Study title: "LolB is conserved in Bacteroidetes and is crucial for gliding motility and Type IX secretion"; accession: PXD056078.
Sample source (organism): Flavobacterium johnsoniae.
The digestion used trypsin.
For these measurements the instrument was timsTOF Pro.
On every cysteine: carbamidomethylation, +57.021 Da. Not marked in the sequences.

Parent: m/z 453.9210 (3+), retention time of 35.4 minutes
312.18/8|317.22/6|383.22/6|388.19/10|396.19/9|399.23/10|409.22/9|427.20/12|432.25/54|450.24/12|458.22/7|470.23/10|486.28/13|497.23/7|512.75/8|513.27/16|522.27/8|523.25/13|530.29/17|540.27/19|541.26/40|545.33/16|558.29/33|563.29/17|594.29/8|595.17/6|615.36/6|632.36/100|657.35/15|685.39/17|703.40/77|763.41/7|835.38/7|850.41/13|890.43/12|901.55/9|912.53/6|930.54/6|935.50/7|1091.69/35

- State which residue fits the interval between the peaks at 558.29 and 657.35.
  That is a gap of 99.06, so it matches valine (V) (residue mass 99.07).

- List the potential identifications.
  {"TNLTGAVASIDVAK": "99%"}

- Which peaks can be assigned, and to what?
  317.22 -> y3; 432.25 -> y4; 470.23 -> b5-NH3; 530.29 -> a6; 540.27 -> b6-H2O; 541.26 -> b6-NH3; 545.33 -> y5; 558.29 -> b6; 632.36 -> y6; 657.35 -> b7; 685.39 -> y7-H2O; 703.40 -> y7; 912.53 -> y10-H2O; 930.54 -> y10

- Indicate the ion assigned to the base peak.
  That peak, m/z 632.36, is y6: the last 6 residues (SIDVAK), charge 1+.

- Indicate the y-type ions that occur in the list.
  y3, y4, y5, y6, y7 and y10.

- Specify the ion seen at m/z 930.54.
  The annotation at m/z 930.54 is y10, which stands for the last 10 residues (GAVASIDVAK), charge 1+.

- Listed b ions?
  b6 and b7.